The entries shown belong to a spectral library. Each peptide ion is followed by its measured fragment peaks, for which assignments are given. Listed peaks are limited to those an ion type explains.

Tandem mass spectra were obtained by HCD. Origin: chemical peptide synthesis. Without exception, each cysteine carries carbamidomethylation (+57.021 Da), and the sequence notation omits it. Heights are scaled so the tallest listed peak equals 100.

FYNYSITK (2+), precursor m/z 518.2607
(120.08 46) [imm F]
(129.10 1) [y1-18]
(136.08 20) [imm Y]
(147.11 3) [y1]
(230.15 1) [y2-18]
(248.16 7) [y2]
(250.12 1) [internal YN-28]
(278.11 5) [internal YN]
(283.14 77) [a2]
(311.14 18) [b2]
(361.24 3) [y3]
(425.18 5) [b3]
(436.21 1) [y7-17^2]
(444.73 3) [y7^2]
(448.28 9) [y4]
(509.25 1) [precursor-18^2]
(509.75 4) [precursor-17^2]
(611.34 16) [y5]
(707.38 1) [y6-18]
(708.36 5) [y6-17]
(725.38 100) [y6]
(871.42 3) [y7-17]
(888.45 30) [y7]
How sure: almost certain, 99%